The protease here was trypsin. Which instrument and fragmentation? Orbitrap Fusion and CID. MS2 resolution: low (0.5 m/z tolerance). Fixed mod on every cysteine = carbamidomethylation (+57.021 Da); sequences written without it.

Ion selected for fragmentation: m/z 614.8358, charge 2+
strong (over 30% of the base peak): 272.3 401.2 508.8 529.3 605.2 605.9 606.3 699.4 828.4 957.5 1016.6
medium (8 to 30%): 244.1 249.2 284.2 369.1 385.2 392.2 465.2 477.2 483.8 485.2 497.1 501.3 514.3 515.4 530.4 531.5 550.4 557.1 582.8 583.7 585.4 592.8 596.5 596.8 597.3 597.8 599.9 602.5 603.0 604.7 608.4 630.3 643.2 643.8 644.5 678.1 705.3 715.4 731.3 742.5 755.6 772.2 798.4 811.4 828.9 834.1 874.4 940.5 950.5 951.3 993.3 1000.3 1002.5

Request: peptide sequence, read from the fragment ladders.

Precursor neutral mass is 1227.657 Da (m/z 614.8358, charge state 2+).

The y series goes from the C-terminus, and its starting value is water plus a proton (19.018):
y2 272.3: +253.3 = possibly P + R (order not shown)
y3 401.2: +128.9 = E
y4 514.3: +113.1 = L/I
y5 585.4: +71.1 = A
y6 699.4: +114.0 = N
y7 798.4: +99.0 = V
y9 1016.6: +218.2 = possibly A + F, or A + M(+15.99), or M + S (order not shown)
What is left from the last y ion to MH+: 212.1 = possibly D + P, or L/I + V (order not shown)

b ions in order from the N-terminus, measured from a proton (1.007):
b? 284.2: +283.2 = possibly P + W (order not shown)
b? 644.5: +360.3 = an unread stretch
b? 715.4: +70.9 = A
b? 828.4: +113.0 = L/I
b? 957.5: +129.1 = E
From the last b ion up to MH+ less water: 253.2 = possibly P + R (order not shown)

Joining the ladders at b 284.2 and y 1016.6: 71.1 = A
Joining the ladders at b 284.2 and y 798.4: 147.1 = perhaps F, or M(+15.99)

These steps get as far as (212.1 Da)A(147.1 Da)VNALE(253.3 Da), leaving the gaps open. L = Leu or Ile.

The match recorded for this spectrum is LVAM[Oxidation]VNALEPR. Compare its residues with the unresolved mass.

212.1 = LV (calculated 212.152)
147.1 = M[Oxidation] (calculated 147.035)
253.3 = PR (calculated 253.154)
Total: 1227.665 Da calculated, 1227.657 Da from the precursor.

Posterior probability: 0.99
Peak assignments:
- y2, 272.3
- b3, 284.2
- y3, 401.2
- y9^2, 508.8
- y4, 514.3
- y5, 585.4
- precursor-H2O^2, 605.9
- b6, 644.5
- y6, 699.4
- b7, 715.4
- y7, 798.4
- b8-NH3, 811.4
- b8, 828.4
- b9-NH3, 940.5
- b9, 957.5
- y9, 1016.6